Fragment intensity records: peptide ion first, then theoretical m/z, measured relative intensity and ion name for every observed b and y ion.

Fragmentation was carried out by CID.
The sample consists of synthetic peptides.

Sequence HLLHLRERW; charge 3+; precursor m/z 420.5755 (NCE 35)
126.079	21	b2++
181.103	4	y2++
205.097	233	y1
251.150	188	b2
323.675	13	y4++
361.198	71	y2
364.234	39	b3
380.217	28	y5++
448.746	54	y6++
450.264	38	b7++
490.241	23	y3
501.293	25	b4
505.288	999	y7++
528.315	51	b8++
561.830	551	y8++
614.377	7	b5
646.342	18	y4
759.426	2	y5
770.478	2	b6
896.485	1	y6
899.521	2	b7

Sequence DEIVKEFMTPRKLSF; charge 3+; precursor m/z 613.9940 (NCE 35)
245.077	92	b2
253.118	65	y2
293.166	9	b5++
358.161	69	b3
366.202	16	y3
374.229	47	y6++
424.753	34	y7++
431.221	60	b7++
457.229	52	b4
490.273	93	y8++
494.297	60	y4
496.742	51	b8++
547.265	169	b9++
563.807	127	y9++
585.324	999	b5
628.329	96	y10++
650.398	65	y5
673.842	32	b11++
692.376	318	y11++
714.367	56	b6
737.890	59	b12++
741.911	280	y12++
747.451	109	y6
794.432	66	b13++
798.453	185	y13++
837.948	305	b14++
848.499	50	y7
861.435	17	b7
979.539	16	y8
992.476	8	b8
1093.523	3	b9
1126.608	13	y9
1190.576	2	b10
1255.650	3	y10

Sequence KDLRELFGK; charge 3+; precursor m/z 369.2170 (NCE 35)
147.113	25	y1
176.105	2	y3++
204.134	15	y2
244.129	40	b2
257.161	7	b4++
297.168	1	y5++
321.682	14	b5++
351.203	45	y3
357.213	2	b3
375.219	7	y6++
378.224	5	b6++
431.761	490	y7++
451.758	18	b7++
464.287	23	y4
489.274	999	y8++
513.314	8	b4
593.329	13	y5
642.357	1	b5
749.430	1	y6
755.441	2	b6

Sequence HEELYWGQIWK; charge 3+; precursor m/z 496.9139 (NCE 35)
147.113	24	y1
167.100	1	y2++
255.121	1	b4++
267.109	10	b2
287.671	10	y4++
316.182	88	y5++
333.192	150	y2
336.653	172	b5++
396.151	23	b3
409.221	758	y6++
429.693	590	b6++
446.276	72	y3
458.203	110	b7++
490.753	159	y7++
509.235	438	b4
522.233	48	b8++
547.295	8	y8++
574.335	58	y4
578.775	265	b9++
611.816	3	y9++
631.356	578	y5
672.299	999	b5
676.338	14	y10++
817.436	307	y6
858.378	61	b6
915.400	8	b7
980.499	1	y7
1043.458	33	b8
1156.542	9	b9

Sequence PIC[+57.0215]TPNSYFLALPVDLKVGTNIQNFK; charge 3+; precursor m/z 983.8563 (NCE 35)
294.181	8	y2
325.187	1	y5++
371.175	54	b3
382.208	4	y6++
408.224	16	y3
461.243	1	y8++
472.222	58	b4
536.283	15	y4
569.275	7	b5
574.825	7	y10++
631.367	69	y11++
649.367	14	y5
683.318	9	b6
688.880	13	y12++
738.414	10	y13++
763.410	23	y6
770.350	10	b7
786.941	247	y14++
843.483	82	y15++
864.457	33	y7
879.001	82	y16++
921.479	150	y8
933.413	39	b8
935.543	81	y17++
965.511	33	b17++
1009.078	52	y18++
1015.045	6	b18++
1020.547	135	y9
1043.556	7	b19++
1080.482	45	b9
1090.609	61	y19++
1134.125	70	y20++
1148.642	55	y10
1191.147	44	y21++
1193.566	21	b10
1207.643	10	b22++
1239.673	999	y22++
1261.726	90	y11
1264.603	58	b11
1271.672	6	b23++
1290.197	361	y23++
1370.212	562	y24++
1376.753	25	y12
1377.687	102	b12
1426.754	34	y25++
1474.740	1	b13
1475.822	10	y13
1572.874	220	y14
1573.808	177	b14
1685.958	29	y15
1688.835	20	b15
1756.996	15	y16
1801.919	5	b16
1870.080	4	y17

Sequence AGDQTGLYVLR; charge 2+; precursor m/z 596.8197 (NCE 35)
175.119	52	y1
244.093	147	b3
288.203	305	y2
332.213	5	y5++
360.724	8	y6++
372.151	139	b4
387.271	313	y3
411.248	12	y7++
473.199	260	b5
475.277	114	y8++
530.221	103	b6
532.790	151	y9++
550.335	757	y4
561.301	94	y10++
643.305	225	b7
663.419	207	y5
720.440	999	y6
806.368	181	b8
821.488	561	y7
905.436	201	b9
949.547	94	y8
1018.520	139	b10
1064.573	12	y9
1121.595	3	y10

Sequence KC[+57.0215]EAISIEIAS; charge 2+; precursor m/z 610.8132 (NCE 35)
177.087	11	y2
289.133	1	b2
290.171	25	y3
345.168	2	b6++
418.175	13	b3
419.214	65	y4
466.231	95	b8++
489.213	59	b4
522.773	376	b9++
532.298	32	y5
558.292	999	b10++
602.297	704	b5
619.330	46	y6
689.329	47	b6
732.414	28	y7
802.413	159	b7
803.451	57	y8
931.455	176	b8
932.494	92	y9
1044.539	134	b9
1092.524	23	y10
1115.577	10	b10

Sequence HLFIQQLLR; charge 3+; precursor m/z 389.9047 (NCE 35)
126.079	2	b2++
175.119	78	y1
201.147	41	y3++
251.150	19	b2
256.155	73	b4++
265.176	101	y4++
288.203	261	y2
320.184	999	b5++
329.206	110	y5++
385.748	1	y6++
398.219	120	b3
401.287	355	y3
440.756	340	b7++
497.298	28	b8++
511.303	405	b4
529.346	648	y4
639.361	79	b5
657.404	5	y5
767.420	62	b6
880.504	2	b7

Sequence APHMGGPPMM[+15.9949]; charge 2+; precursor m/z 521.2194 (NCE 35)
166.053	320	y1
169.097	26	b2
276.123	14	b6++
297.094	128	y2
306.156	61	b3
324.650	16	b7++
373.176	76	b8++
394.146	233	y3
437.174	271	y8++
437.197	271	b4
438.696	281	b9++
485.701	97	y9++
491.199	364	y4
494.218	140	b5
548.221	114	y5
551.240	241	b6
605.242	230	y6
648.292	188	b7
736.283	92	y7
745.345	168	b8
873.342	42	y8
876.385	999	b9
970.394	1	y9

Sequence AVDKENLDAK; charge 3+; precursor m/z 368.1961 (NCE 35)
147.113	5	y1
167.092	1	y3++
171.113	133	b2
218.150	21	y2
272.142	2	b5++
280.656	7	y5++
286.140	7	b3
329.164	13	b6++
333.177	41	y3
345.177	11	y6++
385.706	9	b7++
409.224	20	y7++
414.235	4	b4
443.219	30	b8++
446.261	15	y4
466.738	999	y8++
478.738	13	b9++
516.272	134	y9++
560.304	6	y5
657.320	8	b6
689.346	3	y6
770.404	1	b7
885.431	1	b8

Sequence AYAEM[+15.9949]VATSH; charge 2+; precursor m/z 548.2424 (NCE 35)
156.077	24	y1
235.108	243	b2
243.109	61	y2
306.145	115	b3
331.152	29	y6++
344.156	525	y3
395.674	34	y7++
415.194	334	y4
431.192	349	y8++
435.187	72	b4
512.724	182	y9++
514.262	204	y5
582.223	87	b5
661.297	296	y6
681.291	220	b6
752.328	520	b7
790.340	335	y7
853.376	60	b8
861.377	999	y8
940.408	22	b9
1024.440	3	y9

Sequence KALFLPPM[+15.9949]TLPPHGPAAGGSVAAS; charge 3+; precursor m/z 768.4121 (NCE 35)
248.124	42	y3
287.192	42	b5++
313.223	23	b3
347.193	96	y4
384.244	54	b7++
434.225	48	y5
457.762	96	b8++
460.292	148	b4
491.241	73	y12++
491.246	73	y6
508.286	98	b9++
539.767	83	y13++
548.267	77	y7
564.828	469	b10++
573.376	438	b5
588.294	413	y14++
613.354	69	b11++
619.305	162	y8
670.429	219	b6
690.342	214	y9
695.360	390	y16++
730.410	160	b13++
768.877	29	y17++
787.394	83	y10
807.447	130	b15++
817.404	104	y18++
844.416	42	y11
865.930	72	y19++
878.484	231	b17++
906.995	29	b18++
914.517	127	b8
922.472	79	y20++
935.506	221	b19++
981.475	44	y12
996.006	137	y21++
1015.565	44	b9
1028.556	999	b21++
1052.548	130	y22++
1064.075	875	b22++
1078.528	50	y13
1088.067	171	y23++
1099.593	60	b23++
1128.649	204	b10
1175.580	218	y14
1322.754	10	b12
1389.712	32	y16